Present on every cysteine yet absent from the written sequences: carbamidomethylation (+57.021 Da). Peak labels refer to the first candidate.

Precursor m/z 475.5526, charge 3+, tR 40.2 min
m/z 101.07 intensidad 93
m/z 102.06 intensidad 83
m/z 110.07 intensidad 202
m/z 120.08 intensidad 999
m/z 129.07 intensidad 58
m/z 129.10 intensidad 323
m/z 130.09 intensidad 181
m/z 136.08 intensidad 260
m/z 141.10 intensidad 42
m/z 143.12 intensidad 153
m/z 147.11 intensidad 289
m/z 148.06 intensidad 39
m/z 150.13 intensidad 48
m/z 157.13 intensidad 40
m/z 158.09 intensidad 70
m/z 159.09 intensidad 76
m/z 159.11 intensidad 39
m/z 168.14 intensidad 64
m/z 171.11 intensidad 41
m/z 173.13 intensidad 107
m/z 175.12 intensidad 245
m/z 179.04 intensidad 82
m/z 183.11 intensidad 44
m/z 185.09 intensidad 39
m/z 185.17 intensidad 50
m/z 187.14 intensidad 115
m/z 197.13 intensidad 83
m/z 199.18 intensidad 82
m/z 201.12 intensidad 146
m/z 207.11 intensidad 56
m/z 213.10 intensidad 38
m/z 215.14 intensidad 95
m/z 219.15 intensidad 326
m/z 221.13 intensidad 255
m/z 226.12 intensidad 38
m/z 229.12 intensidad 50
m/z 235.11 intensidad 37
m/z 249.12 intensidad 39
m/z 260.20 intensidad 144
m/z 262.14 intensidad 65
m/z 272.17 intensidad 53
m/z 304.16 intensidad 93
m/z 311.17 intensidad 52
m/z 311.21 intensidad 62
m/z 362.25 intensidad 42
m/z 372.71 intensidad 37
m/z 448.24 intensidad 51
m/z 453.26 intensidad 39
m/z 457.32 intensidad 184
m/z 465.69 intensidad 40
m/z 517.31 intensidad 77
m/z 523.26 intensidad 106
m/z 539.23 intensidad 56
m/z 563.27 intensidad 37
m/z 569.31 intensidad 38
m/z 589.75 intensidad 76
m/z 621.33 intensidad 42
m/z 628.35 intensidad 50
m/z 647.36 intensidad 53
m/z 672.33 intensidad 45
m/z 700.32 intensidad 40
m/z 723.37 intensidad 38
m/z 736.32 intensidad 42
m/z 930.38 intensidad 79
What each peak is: 147.11 y1+; 262.14 y2+; 448.24 y4+; 563.27 y5+; 700.32 y6+; 930.38 y8+; 465.69 y8++; 539.23 y9++; 589.75 y10++; 129.10 y1-H2O+; 130.09 y1-NH3+; 219.15 a2+; 110.07 imm(H); 120.08 imm(F)
Plausible peptides:
1) FVTFDDHDSVDK (0.99)
Elemental formula: C63H89N15O23 | Calculated monoisotopic mass: 1423.6256 Da | Bonds covered: 8 of 11 | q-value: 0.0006 | Observed mass: 1423.636 Da | Peptide ends: one end was not made by the enzyme | Residues the ladder does not order: F1-V2, S9-V10

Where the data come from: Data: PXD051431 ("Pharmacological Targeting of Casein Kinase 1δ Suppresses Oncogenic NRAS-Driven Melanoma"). This sample is of Homo sapiens origin. The sample: strain: SK-MEL-103; material: cells; treatment: bait: FLAG-S-NRAS Q61R; extract: tandem affinity purification (anti-FLAG then S-protein). The peptides result from digestion with trypsin. MS instrument: Q Exactive | fragmentation: HCD.